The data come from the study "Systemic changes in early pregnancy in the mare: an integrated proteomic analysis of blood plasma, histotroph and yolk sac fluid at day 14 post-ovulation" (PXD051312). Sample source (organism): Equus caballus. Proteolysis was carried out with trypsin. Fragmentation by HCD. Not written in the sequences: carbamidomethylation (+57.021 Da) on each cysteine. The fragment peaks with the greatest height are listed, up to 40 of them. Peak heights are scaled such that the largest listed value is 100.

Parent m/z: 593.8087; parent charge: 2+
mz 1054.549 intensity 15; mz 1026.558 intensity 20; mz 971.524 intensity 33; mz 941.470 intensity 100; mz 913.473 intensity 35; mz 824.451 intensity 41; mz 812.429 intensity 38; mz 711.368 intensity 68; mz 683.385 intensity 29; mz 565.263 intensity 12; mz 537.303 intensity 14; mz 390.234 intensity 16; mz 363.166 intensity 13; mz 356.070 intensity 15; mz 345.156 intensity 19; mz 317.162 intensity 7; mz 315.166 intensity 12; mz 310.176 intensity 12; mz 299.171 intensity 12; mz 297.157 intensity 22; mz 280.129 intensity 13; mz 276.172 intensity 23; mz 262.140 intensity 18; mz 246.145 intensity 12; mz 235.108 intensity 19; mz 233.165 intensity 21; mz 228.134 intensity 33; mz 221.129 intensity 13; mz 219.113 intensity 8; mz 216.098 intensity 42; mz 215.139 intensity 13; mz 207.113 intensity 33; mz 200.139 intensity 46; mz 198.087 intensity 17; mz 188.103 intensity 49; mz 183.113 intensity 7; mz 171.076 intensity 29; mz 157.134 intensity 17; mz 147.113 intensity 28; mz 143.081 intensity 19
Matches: {"NTFISSFKDK": "firm"}
Mods: none
Elemental formula: C54H83N13O17
Error: -0.1 ppm
Intensity explained: 37%
Bonds covered: 7 of 9
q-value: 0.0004
Taxon: Equus caballus
Interpreted peaks:
mz 1054.549 intensity 15 = y9-18; mz 1026.558 intensity 20 = n/a; mz 971.524 intensity 33 = y8; mz 941.470 intensity 100 = n/a; mz 913.473 intensity 35 = n/a; mz 824.451 intensity 41 = y7; mz 812.429 intensity 38 = n/a; mz 711.368 intensity 68 = y6; mz 683.385 intensity 29 = n/a; mz 565.263 intensity 12 = n/a; mz 537.303 intensity 14 = y4; mz 390.234 intensity 16 = y3; mz 363.166 intensity 13 = b3; mz 356.070 intensity 15 = n/a; mz 345.156 intensity 19 = b3-18; mz 317.162 intensity 7 = n/a; mz 315.166 intensity 12 = n/a; mz 310.176 intensity 12 = n/a; mz 299.171 intensity 12 = n/a; mz 297.157 intensity 22 = n/a; mz 280.129 intensity 13 = n/a; mz 276.172 intensity 23 = n/a; mz 262.140 intensity 18 = y2; mz 246.145 intensity 12 = n/a; mz 235.108 intensity 19 = n/a; mz 233.165 intensity 21 = n/a; mz 228.134 intensity 33 = n/a; mz 221.129 intensity 13 = n/a; mz 219.113 intensity 8 = n/a; mz 216.098 intensity 42 = b2; mz 215.139 intensity 13 = n/a; mz 207.113 intensity 33 = n/a; mz 200.139 intensity 46 = n/a; mz 198.087 intensity 17 = b2-18; mz 188.103 intensity 49 = a2; mz 183.113 intensity 7 = n/a; mz 171.076 intensity 29 = n/a; mz 157.134 intensity 17 = n/a; mz 147.113 intensity 28 = y1; mz 143.081 intensity 19 = n/a